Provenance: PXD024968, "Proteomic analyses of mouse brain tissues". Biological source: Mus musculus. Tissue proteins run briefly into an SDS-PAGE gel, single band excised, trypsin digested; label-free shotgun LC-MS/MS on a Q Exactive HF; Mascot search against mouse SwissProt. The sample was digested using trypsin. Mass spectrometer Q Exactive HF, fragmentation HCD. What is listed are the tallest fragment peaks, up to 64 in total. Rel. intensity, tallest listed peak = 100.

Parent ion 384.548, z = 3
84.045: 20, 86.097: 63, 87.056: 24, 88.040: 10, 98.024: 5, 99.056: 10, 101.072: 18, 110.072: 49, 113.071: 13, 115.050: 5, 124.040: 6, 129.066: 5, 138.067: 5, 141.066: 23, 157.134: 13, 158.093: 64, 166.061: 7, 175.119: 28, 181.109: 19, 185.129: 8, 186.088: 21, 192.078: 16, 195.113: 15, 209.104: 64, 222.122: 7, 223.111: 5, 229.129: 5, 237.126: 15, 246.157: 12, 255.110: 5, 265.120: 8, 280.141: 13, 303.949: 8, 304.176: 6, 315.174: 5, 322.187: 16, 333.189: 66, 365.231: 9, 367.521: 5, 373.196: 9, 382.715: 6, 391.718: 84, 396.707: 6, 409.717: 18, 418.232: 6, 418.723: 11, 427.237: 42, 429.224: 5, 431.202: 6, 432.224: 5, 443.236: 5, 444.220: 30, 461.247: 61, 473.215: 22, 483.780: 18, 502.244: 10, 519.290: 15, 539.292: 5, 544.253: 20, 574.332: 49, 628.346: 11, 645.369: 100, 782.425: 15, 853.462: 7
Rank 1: NALAHALQSAR [0.99]
Molecular formula: C48H82N18O15; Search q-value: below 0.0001; Measured neutral mass: 1150.622 Da; Stretches of unproven order: N1-A2
Peak annotations: 84.045 = imm. Q-NH3 | 86.097 = imm. L/I | 87.056 = a_1 | 101.072 = imm. Q | 110.072 = imm. H | 157.134 = int. AL-CO | 158.093 = a_2 | 175.119 = y_1 | 181.109 = int. AH-CO | 185.129 = int. AL | 186.088 = b_2 | 209.104 = int. AH | 222.122 = y_4-H2O 2+ | 229.129 = y_2-NH3 | 246.157 = y_2 | 280.141 = int. AHA | 315.174 = y_3-H2O | 322.187 = int. LAH | 333.189 = y_3 | 382.715 = y_7-H2O 2+ | 391.718 = y_7 2+ | 418.232 = y_8-H2O 2+ | 418.723 = y_8-NH3 2+ | 427.237 = y_8 2+ | 443.236 = y_4-H2O | 444.220 = y_4-NH3 | 461.247 = y_4 | 483.780 = y_9 2+ | 574.332 = y_5 | 628.346 = y_6-NH3 | 645.369 = y_6 | 782.425 = y_7 | 853.462 = y_8